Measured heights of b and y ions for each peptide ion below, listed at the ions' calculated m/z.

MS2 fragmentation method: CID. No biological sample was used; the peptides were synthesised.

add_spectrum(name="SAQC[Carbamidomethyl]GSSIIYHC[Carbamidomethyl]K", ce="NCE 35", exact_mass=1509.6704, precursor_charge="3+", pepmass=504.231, masses=[147.1128, 159.0764, 222.6048, 287.1350, 304.1365, 307.1435, 360.6785, 417.2206, 444.2024, 447.1656, 532.7633, 591.2191, 602.7744, 607.2657, 612.7786, 676.8079, 678.2512, 682.7897, 712.3265, 720.3497, 791.3352, 833.4338, 904.4193, 920.4658, 1007.4979, 1064.5193], heights=[1, 6, 1, 2, 3, 2, 3, 2, 3, 6, 22, 1, 2, 5, 64, 100, 3, 1, 3, 4, 2, 1, 1, 1, 1, 1], annotation=["y(1)", "b(2)", "y(3) 2+", "b(3)", "y(4) 2+", "y(2)", "y(5) 2+", "y(6) 2+", "y(3)", "b(4)", "y(9) 2+", "b(6)", "b(11) 2+", "y(4)", "y(10) 2+", "y(11) 2+", "b(7)", "b(12) 2+", "y(12) 2+", "y(5)", "b(8)", "y(6)", "b(9)", "y(7)", "y(8)", "y(9)"])

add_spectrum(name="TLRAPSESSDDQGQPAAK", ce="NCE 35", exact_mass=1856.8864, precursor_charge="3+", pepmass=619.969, masses=[186.1237, 215.1390, 218.1499, 270.1686, 286.1635, 289.1870, 313.6847, 350.1928, 371.2401, 378.2060, 386.2398, 407.7063, 421.7220, 442.2773, 465.2198, 465.2380, 508.7358, 514.2984, 539.3300, 552.2518, 571.3198, 580.2650, 626.3621, 644.2942, 672.8049, 699.3784, 736.8342, 744.3340, 755.4046, 785.3606, 814.4053, 820.8792, 822.3846, 842.4366, 856.3977, 878.9266, 929.4323, 929.4687, 1016.4644, 1044.4956, 1103.4963, 1159.5226, 1319.5709, 1344.6027, 1472.6611, 1569.7140], heights=[1, 1, 8, 1, 1, 2, 1, 2, 4, 1, 100, 5, 4, 3, 16, 16, 7, 11, 2, 9, 41, 24, 6, 47, 10, 9, 99, 2, 9, 3, 12, 26, 8, 9, 51, 1, 14, 14, 2, 3, 2, 2, 1, 1, 1, 1], annotation=["b(3) 2+", "b(2)", "y(2)", "b(5) 2+", "y(6) 2+", "y(3)", "b(6) 2+", "y(7) 2+", "b(3)", "b(7) 2+", "y(4)", "y(8) 2+", "b(8) 2+", "b(4)", "y(9) 2+", "b(9) 2+", "y(10) 2+", "y(5)", "b(5)", "y(11) 2+", "y(6)", "b(11) 2+", "b(6)", "b(12) 2+", "b(13) 2+", "y(7)", "b(14) 2+", "y(15) 2+", "b(7)", "b(15) 2+", "y(8)", "b(16) 2+", "y(16) 2+", "b(8)", "b(17) 2+", "y(17) 2+", "y(9)", "b(9)", "y(10)", "b(10)", "y(11)", "b(11)", "y(13)", "b(13)", "b(14)", "b(15)"])

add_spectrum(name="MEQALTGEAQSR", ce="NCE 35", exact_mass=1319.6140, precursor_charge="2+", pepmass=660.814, masses=[261.0904, 262.1510, 324.1590, 374.6828, 389.1489, 390.2096, 431.2249, 460.1860, 461.2467, 530.7727, 573.2701, 590.2892, 595.2940, 647.3107, 674.3178, 731.3392, 748.3584, 860.3818, 861.4424, 931.4189, 932.4796, 1059.4775, 1060.5382, 1146.5095, 1189.5808], heights=[6, 8, 1, 1, 12, 12, 1, 16, 24, 22, 39, 14, 3, 79, 21, 7, 100, 11, 35, 8, 24, 9, 12, 2, 1], annotation=["b(2)", "y(2)", "y(6) 2+", "y(7) 2+", "b(3)", "y(3)", "y(8) 2+", "b(4)", "y(4)", "y(10) 2+", "b(5)", "y(5)", "y(11) 2+", "y(6)", "b(6)", "b(7)", "y(7)", "b(8)", "y(8)", "b(9)", "y(9)", "b(10)", "y(10)", "b(11)", "y(11)"])

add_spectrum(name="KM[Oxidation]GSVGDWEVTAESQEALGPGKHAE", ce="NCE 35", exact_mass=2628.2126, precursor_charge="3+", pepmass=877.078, masses=[271.1401, 276.1376, 333.1591, 346.1576, 348.1772, 356.1565, 404.7192, 420.1911, 439.1973, 440.2378, 484.2514, 504.7591, 519.2595, 541.2729, 553.2527, 576.2810, 612.3044, 638.3256, 639.2952, 676.8257, 691.3079, 695.3471, 703.8165, 712.3442, 747.3325, 762.8681, 808.4312, 811.3618, 812.4023, 879.4683, 911.4016, 967.9437, 969.9633, 996.4544, 1006.4299, 1008.5109, 1027.4767, 1055.9874, 1073.4915, 1105.4983, 1105.5216, 1136.5695, 1137.5389, 1149.0377, 1177.5483, 1206.5459, 1223.6014, 1241.5870, 1277.5830, 1352.6440, 1406.6256, 1423.6812, 1493.6577, 1524.7289, 1621.7163, 1623.7972, 1750.7589, 1752.8398, 1821.7960, 1934.8800, 1991.9015], heights=[1, 1, 1, 3, 1, 21, 1, 6, 2, 8, 7, 9, 11, 6, 9, 6, 18, 38, 14, 6, 18, 100, 10, 15, 20, 23, 32, 12, 46, 4, 16, 9, 46, 18, 20, 25, 6, 45, 6, 47, 47, 11, 24, 6, 46, 14, 14, 26, 10, 14, 4, 6, 6, 6, 1, 5, 2, 1, 1, 1, 1], annotation=["y(5) 2+", "b(2)", "b(3)", "b(7) 2+", "y(7) 2+", "y(3)", "y(8) 2+", "b(4)", "b(8) 2+", "y(9) 2+", "y(4)", "y(10) 2+", "b(5)", "y(5)", "b(10) 2+", "b(6)", "y(12) 2+", "y(6)", "b(12) 2+", "y(13) 2+", "b(7)", "y(7)", "b(13) 2+", "y(14) 2+", "b(14) 2+", "y(15) 2+", "y(8)", "b(15) 2+", "y(16) 2+", "y(9)", "b(17) 2+", "b(18) 2+", "y(18) 2+", "b(19) 2+", "b(9)", "y(10)", "y(19) 2+", "y(20) 2+", "b(21) 2+", "b(10)", "y(21) 2+", "y(11)", "b(22) 2+", "y(22) 2+", "y(23) 2+", "b(11)", "y(12)", "b(24) 2+", "b(12)", "y(13)", "b(13)", "y(14)", "b(14)", "y(15)", "b(15)", "y(16)", "b(16)", "y(17)", "b(17)", "b(18)", "b(19)"])

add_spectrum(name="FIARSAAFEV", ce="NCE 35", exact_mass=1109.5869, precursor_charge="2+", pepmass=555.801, masses=[247.1288, 261.1598, 288.1686, 332.1969, 359.2057, 394.1973, 432.7400, 465.2344, 482.2665, 488.2980, 497.2613, 536.2715, 575.3300, 623.3035, 646.3671, 717.4042, 779.4046, 850.4418, 864.4727, 963.5258, 993.5153], heights=[5, 5, 1, 1, 1, 8, 6, 5, 1, 15, 100, 1, 1, 1, 9, 19, 2, 15, 37, 1, 12], annotation=["y(2)", "b(2)", "b(5) 2+", "b(3)", "b(7) 2+", "y(3)", "b(8) 2+", "y(4)", "y(9) 2+", "b(4)", "b(9) 2+", "y(5)", "b(5)", "y(6)", "b(6)", "b(7)", "y(7)", "y(8)", "b(8)", "y(9)", "b(9)"])

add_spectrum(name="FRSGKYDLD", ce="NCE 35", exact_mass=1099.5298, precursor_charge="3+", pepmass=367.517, masses=[134.0448, 152.5920, 196.1080, 247.1288, 288.6663, 304.1768, 327.1607, 355.6714, 370.1979, 391.2088, 399.1874, 427.7114, 448.2303, 477.2380, 484.2534, 525.2191, 576.3253, 710.3356, 739.3886, 797.3676, 854.4155], heights=[10, 1, 1, 1, 1, 1, 1, 2, 1, 1, 1, 3, 1, 1, 100, 1, 1, 1, 1, 1, 1], annotation=["y(1)", "b(2) 2+", "b(3) 2+", "y(2)", "b(5) 2+", "b(2)", "y(5) 2+", "y(6) 2+", "b(6) 2+", "b(3)", "y(7) 2+", "b(7) 2+", "b(4)", "y(8) 2+", "b(8) 2+", "y(4)", "b(5)", "y(6)", "b(6)", "y(7)", "b(7)"])

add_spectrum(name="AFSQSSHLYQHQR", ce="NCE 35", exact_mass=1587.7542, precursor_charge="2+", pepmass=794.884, masses=[303.1775, 306.1448, 373.1668, 429.7089, 440.2365, 511.2405, 521.2354, 534.7703, 568.2950, 575.2698, 578.2863, 608.2675, 642.3156, 643.7993, 685.8316, 707.8286, 731.3583, 745.3264, 759.3658, 844.4424, 858.4105, 981.5013, 1021.4738, 1068.5333, 1149.5323, 1155.5654, 1283.6239, 1286.5913, 1370.6560, 1414.6498], heights=[8, 2, 7, 1, 22, 2, 3, 1, 36, 1, 13, 7, 7, 8, 44, 7, 100, 16, 18, 34, 30, 27, 23, 25, 19, 23, 2, 16, 6, 10], annotation=["y(2)", "b(3)", "b(7) 2+", "b(8) 2+", "y(3)", "b(9) 2+", "b(5)", "y(8) 2+", "y(4)", "b(10) 2+", "y(9) 2+", "b(6)", "y(10) 2+", "b(11) 2+", "y(11) 2+", "b(12) 2+", "y(5)", "b(7)", "y(12) 2+", "y(6)", "b(8)", "y(7)", "b(9)", "y(8)", "b(10)", "y(9)", "y(10)", "b(11)", "y(11)", "b(12)"])

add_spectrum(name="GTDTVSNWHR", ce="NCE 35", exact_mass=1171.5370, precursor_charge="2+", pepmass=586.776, masses=[175.1190, 274.1034, 312.1779, 350.1697, 375.1510, 399.7039, 450.2278, 474.2195, 498.2572, 499.7200, 507.7412, 558.2651, 561.2515, 612.3001, 675.2944, 699.3322, 798.4006, 861.3737, 899.4482, 998.4326, 1014.4752, 1115.5228], heights=[8, 1, 17, 2, 11, 2, 38, 7, 28, 10, 27, 26, 8, 36, 3, 100, 25, 3, 8, 17, 5, 1], annotation=["y(1)", "b(3)", "y(2)", "y(5) 2+", "b(4)", "y(6) 2+", "y(7) 2+", "b(5)", "y(3)", "b(9) 2+", "y(8) 2+", "y(9) 2+", "b(6)", "y(4)", "b(7)", "y(5)", "y(6)", "b(8)", "y(7)", "b(9)", "y(8)", "y(9)"])

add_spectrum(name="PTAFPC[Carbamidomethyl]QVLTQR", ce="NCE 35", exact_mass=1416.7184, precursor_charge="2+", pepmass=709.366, masses=[199.1077, 270.1448, 303.1775, 404.2252, 417.2133, 452.7371, 501.2635, 514.2660, 517.3093, 574.7977, 610.3162, 616.3777, 660.8401, 674.2966, 744.4363, 802.3552, 901.4236, 904.4669, 1001.5197, 1014.5077, 1115.5554, 1148.5881, 1219.6252, 1243.6140, 1320.6729], heights=[1, 7, 2, 7, 13, 1, 17, 1, 6, 9, 2, 3, 1, 1, 2, 1, 3, 3, 100, 4, 1, 13, 8, 1, 1], annotation=["b(2)", "b(3)", "y(2)", "y(3)", "b(4)", "y(7) 2+", "y(8) 2+", "b(5)", "y(4)", "y(9) 2+", "y(10) 2+", "y(5)", "y(11) 2+", "b(6)", "y(6)", "b(7)", "b(8)", "y(7)", "y(8)", "b(9)", "b(10)", "y(9)", "y(10)", "b(11)", "y(11)"])

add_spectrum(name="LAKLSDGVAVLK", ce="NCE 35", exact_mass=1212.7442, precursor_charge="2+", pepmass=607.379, masses=[185.1284, 260.1969, 313.2234, 343.1976, 351.2133, 359.2653, 392.7318, 394.7292, 426.3075, 428.2504, 430.3024, 451.2713, 477.7846, 513.3395, 515.3188, 529.3708, 534.3266, 550.8373, 586.3923, 628.3665, 685.3879, 701.4192, 784.4564, 788.4512, 855.4935, 901.5353, 954.5618, 1029.6302, 1067.6459, 1100.6674], heights=[1, 7, 9, 1, 1, 4, 1, 1, 39, 1, 6, 1, 2, 5, 100, 2, 2, 23, 36, 24, 1, 13, 4, 81, 5, 65, 14, 6, 10, 1], annotation=["b(2)", "y(2)", "b(3)", "b(7) 2+", "y(7) 2+", "y(3)", "b(8) 2+", "y(8) 2+", "b(4)", "b(9) 2+", "y(4)", "y(9) 2+", "b(10) 2+", "b(5)", "y(10) 2+", "y(5)", "b(11) 2+", "y(11) 2+", "y(6)", "b(6)", "b(7)", "y(7)", "b(8)", "y(8)", "b(9)", "y(9)", "b(10)", "y(10)", "b(11)", "y(11)"])